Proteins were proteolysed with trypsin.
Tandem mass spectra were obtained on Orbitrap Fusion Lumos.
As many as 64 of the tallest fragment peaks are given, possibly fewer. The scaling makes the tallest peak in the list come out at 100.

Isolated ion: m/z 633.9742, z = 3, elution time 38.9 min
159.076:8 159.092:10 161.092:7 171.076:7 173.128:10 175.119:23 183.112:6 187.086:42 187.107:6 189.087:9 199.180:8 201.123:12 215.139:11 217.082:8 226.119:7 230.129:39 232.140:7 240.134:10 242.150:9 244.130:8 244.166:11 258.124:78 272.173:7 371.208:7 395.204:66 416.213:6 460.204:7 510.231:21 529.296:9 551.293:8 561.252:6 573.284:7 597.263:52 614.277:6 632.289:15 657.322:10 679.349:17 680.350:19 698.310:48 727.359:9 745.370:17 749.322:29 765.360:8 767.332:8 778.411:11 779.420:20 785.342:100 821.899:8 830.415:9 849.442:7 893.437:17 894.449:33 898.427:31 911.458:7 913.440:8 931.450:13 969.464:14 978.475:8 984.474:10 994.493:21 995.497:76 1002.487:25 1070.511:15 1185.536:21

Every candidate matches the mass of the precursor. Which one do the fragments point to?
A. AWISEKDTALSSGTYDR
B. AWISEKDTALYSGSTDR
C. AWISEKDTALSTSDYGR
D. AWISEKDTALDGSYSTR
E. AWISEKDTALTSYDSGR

The answer is AWISEKDTALSTSDYGR, option C. The b and y ions that match come to 15 for A, 14 for B, 18 for C, 14 for D and 16 for E.

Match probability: 0.99
Labelled peaks:
mz,ion
159.092,imm(W)
161.092,int ST-CO
171.076,int ST-H2O
173.128,int IS-CO
175.119,y1
183.112,int IS-H2O
189.087,int ST
201.123,int IS
217.082,int SE
230.129,a2
232.140,y2
244.130,int KD
258.124,b2
371.208,b3
395.204,y3
416.213,int KDTA
460.204,int SEKD
510.231,y4
597.263,y5
657.322,y12++
698.310,y6
765.360,y14++
767.332,y7-H2O
785.342,y7
821.899,y15++
898.427,y8
913.440,b8-H2O
931.450,b8
969.464,y9
984.474,b9-H2O
1002.487,b9
1070.511,y10
1185.536,y11